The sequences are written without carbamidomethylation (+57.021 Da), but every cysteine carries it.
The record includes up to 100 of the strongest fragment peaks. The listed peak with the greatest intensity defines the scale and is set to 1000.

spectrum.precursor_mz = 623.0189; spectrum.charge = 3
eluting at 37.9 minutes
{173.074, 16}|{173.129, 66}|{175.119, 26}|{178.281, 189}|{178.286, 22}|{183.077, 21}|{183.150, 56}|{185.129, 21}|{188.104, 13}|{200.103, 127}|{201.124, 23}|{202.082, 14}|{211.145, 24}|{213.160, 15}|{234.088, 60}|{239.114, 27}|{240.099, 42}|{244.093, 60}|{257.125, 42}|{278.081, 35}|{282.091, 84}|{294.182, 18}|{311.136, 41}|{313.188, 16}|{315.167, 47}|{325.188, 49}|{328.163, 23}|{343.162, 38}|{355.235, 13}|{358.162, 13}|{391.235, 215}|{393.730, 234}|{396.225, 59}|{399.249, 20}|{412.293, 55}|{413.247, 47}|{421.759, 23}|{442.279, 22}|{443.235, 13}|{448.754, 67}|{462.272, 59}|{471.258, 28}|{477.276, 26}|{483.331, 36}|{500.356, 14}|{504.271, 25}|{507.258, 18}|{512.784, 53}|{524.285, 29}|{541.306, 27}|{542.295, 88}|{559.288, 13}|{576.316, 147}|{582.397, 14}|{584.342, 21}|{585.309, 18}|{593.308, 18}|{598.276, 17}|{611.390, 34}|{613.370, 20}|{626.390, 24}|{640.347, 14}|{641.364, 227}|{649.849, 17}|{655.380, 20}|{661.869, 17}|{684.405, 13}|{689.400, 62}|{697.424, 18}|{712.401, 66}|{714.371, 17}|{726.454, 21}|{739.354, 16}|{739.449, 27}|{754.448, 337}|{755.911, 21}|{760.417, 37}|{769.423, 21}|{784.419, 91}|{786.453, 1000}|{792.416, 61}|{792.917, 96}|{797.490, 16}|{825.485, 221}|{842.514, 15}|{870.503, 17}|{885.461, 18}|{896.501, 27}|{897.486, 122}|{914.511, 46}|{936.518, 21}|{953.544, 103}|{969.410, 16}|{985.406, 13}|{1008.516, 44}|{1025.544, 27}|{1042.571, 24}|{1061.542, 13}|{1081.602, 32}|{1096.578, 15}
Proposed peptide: GADVKAVIAQQPINAPFK, high, 99%
Modified residues: none
Calculated mass: 1866.0363 Da
Precursor error: -0.8 ppm
Intensity explained: 68%
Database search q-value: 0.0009
Neutral mass: 1866.035 Da
Residues the ladder does not order: G1-D3, F17-K18
Ions assigned: internal PI-CO 183.150 | internal IA 185.129 | internal AQ 200.103 | internal PI 211.145 | internal VI 213.160 | b3 244.093 | internal QQ 257.125 | y2 294.182 | internal IAQ 313.188 | a4 315.167 | internal PIN 325.188 | internal AQQ 328.163 | b4 343.162 | internal AVIA 355.235 | y3 391.235 | y7++ 393.730 | internal PINA 396.225 | internal KAVI 412.293 | b9++ 413.247 | y4 462.272 | b5 471.258 | b10++ 477.276 | b6-H2O 524.285 | b11++ 541.306 | b6 542.295 | y5-NH3 559.288 | y5 576.316 | a7 613.370 | internal PINAPF 640.347 | b7 641.364 | y6 689.400 | a8 726.454 | b8 754.448 | y7-NH3 769.423 | y7 786.453 | a9 797.490 | b9 825.485 | y8-NH3 897.486 | y8 914.511 | b10-NH3 936.518 | b10 953.544 | y9-NH3 1025.544 | y9 1042.571 | b11 1081.602 | y10-NH3 1096.578

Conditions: Conditions of this sample: organism: Bacillus subtilis; material: purified RNA polymerase complex; genotype: RNAP from helD and rpoE (delta) deletion strain; treatment: delta added; extract: SEC-enriched crosslinked peptides; fraction: SEC fraction 8. Proteins were cut into peptides with trypsin. Instrument = Orbitrap Fusion Lumos.